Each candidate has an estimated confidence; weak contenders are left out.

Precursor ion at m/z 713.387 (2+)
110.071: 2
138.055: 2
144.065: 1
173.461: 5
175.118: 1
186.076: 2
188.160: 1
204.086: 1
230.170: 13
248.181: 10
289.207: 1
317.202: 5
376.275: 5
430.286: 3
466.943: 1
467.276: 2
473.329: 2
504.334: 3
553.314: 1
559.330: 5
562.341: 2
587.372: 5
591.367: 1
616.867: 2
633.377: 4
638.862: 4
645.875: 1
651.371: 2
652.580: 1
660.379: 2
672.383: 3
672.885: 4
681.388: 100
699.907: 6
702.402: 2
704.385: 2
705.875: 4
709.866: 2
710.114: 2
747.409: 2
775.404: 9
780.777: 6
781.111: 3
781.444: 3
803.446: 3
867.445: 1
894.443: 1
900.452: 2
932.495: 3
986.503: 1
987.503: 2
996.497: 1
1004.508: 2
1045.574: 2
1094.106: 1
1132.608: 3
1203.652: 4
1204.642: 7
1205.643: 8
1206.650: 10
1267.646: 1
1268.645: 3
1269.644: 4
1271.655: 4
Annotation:
376.275: y1 +K[+229.1629]
504.334: y2 +Q
651.371: y3 +M[+15.9949]
867.445: y5 +TD
996.497: y6 +E
317.202: b1 +[+229.1629]-S
430.286: b2 +L
559.330: b3 +E
660.379: b4 +T
775.404: b5 +D
587.372: y3-CH4SO
702.402: y4-CH4SO
803.446: y5-CH4SO
932.495: y6-CH4SO
1045.574: y7-CH4SO
986.503: b7-CH4SO
289.207: a1
747.409: a5
681.388: precursor-CH4SO^2
704.385: precursor-H2O^2
230.170: whole tag
987.503: b7-CH4SO 13C
Suggested sequence: [+229.1629]-SLETDM[+15.9949]QK[+229.1629]
Confidence: highly likely, 90%
Not ruled out: none
Elemental formula: C54[13C]8H106N12[15N]2O21S
Cleavages seen: 7 of 7
Organism: Homo sapiens
Precursor neutral mass: 1424.759 Da
Residues whose order the peaks leave open: none

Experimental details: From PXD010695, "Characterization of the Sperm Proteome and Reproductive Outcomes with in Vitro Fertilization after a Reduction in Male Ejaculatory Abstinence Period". The sample was obtained from Homo sapiens. Sample conditions: material: sperm from semen; clinical group: normal. The proteins underwent trypsin digestion. These are HCD spectra acquired on Orbitrap Fusion.